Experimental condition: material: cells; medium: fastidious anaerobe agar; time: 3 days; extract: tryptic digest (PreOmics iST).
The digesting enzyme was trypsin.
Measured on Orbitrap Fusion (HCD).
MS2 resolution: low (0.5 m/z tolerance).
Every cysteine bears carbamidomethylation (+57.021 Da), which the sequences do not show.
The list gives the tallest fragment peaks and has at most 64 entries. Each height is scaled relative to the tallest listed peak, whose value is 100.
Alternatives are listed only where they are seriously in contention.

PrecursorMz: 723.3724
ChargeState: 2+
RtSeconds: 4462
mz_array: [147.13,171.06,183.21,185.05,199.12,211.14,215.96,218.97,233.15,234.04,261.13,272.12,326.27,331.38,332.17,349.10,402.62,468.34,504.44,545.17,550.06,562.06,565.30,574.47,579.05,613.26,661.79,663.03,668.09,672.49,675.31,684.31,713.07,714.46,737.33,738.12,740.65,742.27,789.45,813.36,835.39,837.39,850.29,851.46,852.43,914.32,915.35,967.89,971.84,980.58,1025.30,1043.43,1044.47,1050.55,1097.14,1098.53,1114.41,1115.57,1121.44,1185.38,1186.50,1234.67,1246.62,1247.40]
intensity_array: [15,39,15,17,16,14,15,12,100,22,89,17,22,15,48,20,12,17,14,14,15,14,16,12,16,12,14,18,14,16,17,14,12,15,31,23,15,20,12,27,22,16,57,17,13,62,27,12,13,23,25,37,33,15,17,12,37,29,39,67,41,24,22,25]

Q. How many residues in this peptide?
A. The peptide has 13 residues.

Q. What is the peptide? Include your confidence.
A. LFAAETAM[Oxidation]FVTTK, probability 99%

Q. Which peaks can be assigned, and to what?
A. 147.13 = y1; 233.15 = a2; 261.13 = b2; 332.17 = b3; 349.10 = y3; 714.46 = precursor-H2O 2+; 742.27 = y6; 813.36 = y7; 914.32 = y8; 915.35 = y8 13C; 1043.43 = y9; 1114.41 = y10; 1115.57 = y10 13C; 1185.38 = y11; 1186.50 = y11 13C

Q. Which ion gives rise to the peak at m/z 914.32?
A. The ion at m/z 914.32 is y8, corresponding to the last 8 residues (TAMFVTTK), charge 1+.